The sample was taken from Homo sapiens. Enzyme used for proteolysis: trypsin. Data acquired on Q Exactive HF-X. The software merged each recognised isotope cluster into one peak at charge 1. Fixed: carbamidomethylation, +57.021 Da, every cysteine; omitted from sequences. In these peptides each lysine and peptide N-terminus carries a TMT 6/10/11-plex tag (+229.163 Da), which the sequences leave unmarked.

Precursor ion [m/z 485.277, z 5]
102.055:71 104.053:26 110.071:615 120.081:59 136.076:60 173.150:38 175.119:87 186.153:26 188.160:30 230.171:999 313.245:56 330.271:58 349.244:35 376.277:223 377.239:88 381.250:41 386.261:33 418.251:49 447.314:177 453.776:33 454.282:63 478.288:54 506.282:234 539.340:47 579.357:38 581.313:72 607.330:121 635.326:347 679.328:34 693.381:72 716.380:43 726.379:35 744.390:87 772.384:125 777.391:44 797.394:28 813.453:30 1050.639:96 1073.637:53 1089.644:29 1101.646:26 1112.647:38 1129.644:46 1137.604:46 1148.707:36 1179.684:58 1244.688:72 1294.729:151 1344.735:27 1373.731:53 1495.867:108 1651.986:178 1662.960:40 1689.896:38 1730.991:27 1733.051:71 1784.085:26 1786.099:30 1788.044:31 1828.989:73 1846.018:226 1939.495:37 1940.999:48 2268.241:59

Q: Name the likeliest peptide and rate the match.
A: {"FEEHKNEKDMAK": 0.99}

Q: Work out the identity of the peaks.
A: cleaved tag at 230.171; imm H at 110.071; b3 at 635.326; b2 at 506.282; y1 at 376.277; y2 at 447.314; b4 at 772.384; a3 at 607.330; y5 at 1050.639; b1 at 377.239; a4 at 744.390; y4 at 693.381; imm E at 102.055; imm F at 120.081; y6 at 1179.684; a2 at 478.288; b5 at 1129.644; int(NEKD) at 716.380; a1 at 349.244; y9 at 1788.044; imm M at 104.053; a5 at 1101.646

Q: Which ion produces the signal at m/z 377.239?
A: Ion: b1. m/z: 377.239. Corresponds to the first residue (F), charge 1+.